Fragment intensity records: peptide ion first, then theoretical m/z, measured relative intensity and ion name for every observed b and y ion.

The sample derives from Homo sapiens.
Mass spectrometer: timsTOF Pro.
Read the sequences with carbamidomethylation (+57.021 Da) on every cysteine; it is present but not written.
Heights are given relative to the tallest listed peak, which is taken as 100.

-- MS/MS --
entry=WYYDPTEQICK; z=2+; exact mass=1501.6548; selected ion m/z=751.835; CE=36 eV
#mz	norm. int.	Ion
307.143	54	y2
350.150	96	b2
420.228	72	y3
513.213	34	b3
548.286	81	y4
628.240	68	b4
677.329	100	y5
725.293	44	b5
778.376	65	y6
826.341	36	b6
875.429	75	y7
955.383	49	b7
990.456	63	y8
1153.519	96	y9
1316.583	41	y10

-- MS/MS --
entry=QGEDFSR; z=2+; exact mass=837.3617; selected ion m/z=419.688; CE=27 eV
#mz	norm. int.	Ion
262.151	100	y2
409.219	73	y3
524.246	65	y4
653.289	86	y5
664.257	81	b6
710.310	69	y6

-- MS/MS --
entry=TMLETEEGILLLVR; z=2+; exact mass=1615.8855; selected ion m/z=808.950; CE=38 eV
#mz	norm. int.	Ion
346.180	51	b3
387.271	72	y3
475.222	70	b4
500.355	49	y4
613.440	100	y5
705.312	40	b6
726.524	61	y6
783.545	16	y7
891.376	25	b8
912.588	93	y8
1004.461	32	b9
1041.630	91	y9
1117.545	20	b10
1142.678	53	y10
1271.721	34	y11
1384.805	12	y12

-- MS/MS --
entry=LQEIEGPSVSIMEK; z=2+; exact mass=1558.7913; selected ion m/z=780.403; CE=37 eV
#mz	norm. int.	Ion
242.150	23	b2
276.155	9	y2
371.193	100	b3
407.196	22	y3
484.277	34	b4
520.280	23	y4
607.312	45	y5
613.319	17	b5
670.341	14	b6
706.380	19	y6
767.393	7	b7
793.412	11	y7
854.425	3	b8
890.465	46	y8
947.487	100	y9
953.494	5	b9
1040.526	6	b10
1076.529	95	y10
1153.610	4	b11
1189.613	24	y11
1284.650	5	b12
1318.656	18	y12
1413.693	2	b13

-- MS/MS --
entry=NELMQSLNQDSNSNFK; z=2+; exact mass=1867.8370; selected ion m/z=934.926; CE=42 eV
#mz	norm. int.	Ion
244.093	100	b2
357.177	64	b3
408.224	50	y3
488.217	55	b4
609.299	53	y5
616.276	36	b5
696.331	64	y6
703.308	49	b6
1053.460	39	y9
1253.576	35	y11

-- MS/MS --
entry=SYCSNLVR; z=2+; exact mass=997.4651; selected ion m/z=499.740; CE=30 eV
#mz	norm. int.	Ion
274.187	19	y2
387.271	14	y3
411.133	16	b3
501.314	13	y4
588.346	39	y5
748.377	100	y6
911.440	7	y7

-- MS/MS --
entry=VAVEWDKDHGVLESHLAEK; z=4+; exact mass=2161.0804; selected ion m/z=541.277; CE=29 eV
#mz	norm. int.	Ion
270.181	48	b3
276.155	58	y2
347.193	48	y3
407.209	100	y7²⁺
460.277	63	y4
541.796	77	y10²⁺
585.303	40	b5
610.325	71	y11²⁺
667.839	38	y12²⁺
684.367	79	y6
731.886	79	y13²⁺
789.400	30	y14²⁺
813.410	88	y7
926.494	81	y8
943.452	40	b8
946.961	51	y16²⁺
1082.584	42	y10
1137.532	38	b10

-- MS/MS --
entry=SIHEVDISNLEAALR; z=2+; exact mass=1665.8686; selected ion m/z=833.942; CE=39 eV
#mz	norm. int.	Ion
288.203	58	y2
338.182	63	b3
430.277	55	y4
467.225	72	b4
559.320	50	y5
566.293	65	b5
681.320	14	b6
794.404	34	b7
873.479	30	y8
986.563	100	y9
995.479	7	b9
1101.590	47	y10
1200.658	78	y11
1329.701	65	y12
1379.680	66	b13
1466.760	53	y13

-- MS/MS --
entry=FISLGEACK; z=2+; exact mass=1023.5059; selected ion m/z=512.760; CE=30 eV
#mz	norm. int.	Ion
261.160	16	b2
307.143	14	y2
348.192	10	b3
378.181	18	y3
461.276	11	b4
507.223	9	y4
564.245	18	y5
677.329	41	y6
764.361	100	y7
877.445	21	y8
878.408	9	b8

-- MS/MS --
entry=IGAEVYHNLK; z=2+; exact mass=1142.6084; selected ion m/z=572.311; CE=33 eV
#mz	norm. int.	Ion
242.150	24	b3
260.197	10	y2
371.193	47	b4
374.240	31	y3
470.261	6	b5
511.299	74	y4
633.324	8	b6
674.362	63	y5
770.383	15	b7
773.430	95	y6
884.426	13	b8
902.473	27	y7
973.510	36	y8
997.510	3	b9
1030.532	100	y9

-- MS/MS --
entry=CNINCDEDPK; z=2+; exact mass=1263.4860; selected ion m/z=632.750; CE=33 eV
#mz	norm. int.	Ion
244.166	57	y2
275.081	49	b2
359.193	60	y3
388.165	56	b3
488.235	45	y4
502.208	43	b4
603.262	46	y5
662.238	16	b5
763.293	100	y6
877.336	49	y7
990.420	84	y8

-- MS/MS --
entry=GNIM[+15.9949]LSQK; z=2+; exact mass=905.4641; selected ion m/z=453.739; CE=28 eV
#mz	norm. int.	Ion
275.171	56	y2
362.203	37	y3
475.287	56	y4
622.323	50	y5
632.307	32	b6
735.407	100	y6
849.450	52	y7

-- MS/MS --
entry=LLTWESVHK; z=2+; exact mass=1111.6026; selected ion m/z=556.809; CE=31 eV
#mz	norm. int.	Ion
227.175	56	b2
284.172	47	y2
470.272	41	y4
599.315	100	y5
643.345	34	b5
730.377	52	b6
785.394	47	y6
886.442	57	y7
999.526	37	y8